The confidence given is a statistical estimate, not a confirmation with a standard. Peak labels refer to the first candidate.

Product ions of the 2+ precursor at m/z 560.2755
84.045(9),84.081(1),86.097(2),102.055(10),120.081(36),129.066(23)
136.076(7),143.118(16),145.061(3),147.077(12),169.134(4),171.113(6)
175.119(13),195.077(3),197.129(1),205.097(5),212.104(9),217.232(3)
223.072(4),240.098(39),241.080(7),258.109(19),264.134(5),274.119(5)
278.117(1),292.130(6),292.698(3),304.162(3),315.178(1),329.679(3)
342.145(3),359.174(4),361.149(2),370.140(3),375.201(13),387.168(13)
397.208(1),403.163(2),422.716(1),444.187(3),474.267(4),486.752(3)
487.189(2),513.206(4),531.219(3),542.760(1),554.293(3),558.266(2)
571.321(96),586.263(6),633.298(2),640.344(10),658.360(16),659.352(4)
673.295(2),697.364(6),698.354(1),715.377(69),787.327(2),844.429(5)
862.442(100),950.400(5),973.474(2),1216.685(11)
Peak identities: y1 +R at 175.119, y2 +E at 304.162, y3 +A at 375.201, y4 +V at 474.267, y5 +P at 571.321, y6 +S at 658.360, y6^2 at 329.679, y7 +G at 715.377, y8 +F at 862.442, b2 +EQ at 258.109, y5-NH3 at 554.293, y6-H2O at 640.344, y7-H2O at 697.364, y7-NH3 at 698.354, y8-H2O at 844.429, y8-H2O^2 at 422.716, y9-NH3 at 973.474, y9-H2O^2 at 486.752, b2-H2O at 240.098, b2-NH3 at 241.080, b3-H2O at 387.168, b4-H2O at 444.187, b5-H2O at 531.219, a1 at 102.055, internal VA-CO at 143.118, internal GS at 145.061, internal PV-CO at 169.134, internal VA at 171.113, internal PV at 197.129, internal FG at 205.097, internal FGS-H2O at 274.119, internal FGS at 292.130, internal PVAE at 397.208, imm(E-H2O) at 84.045, imm(F) at 120.081
Suggested sequence: EQFGSPVAER
Match confidence: 99%
Calculated monoisotopic mass: 1118.5356 Da
Share of listed intensity explained: 80%
Bonds covered: 8 of 9
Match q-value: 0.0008

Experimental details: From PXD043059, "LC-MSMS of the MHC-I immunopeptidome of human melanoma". Organism(s): Homo sapiens. Digestion protocol: none (no protease). Measured on orbitrap.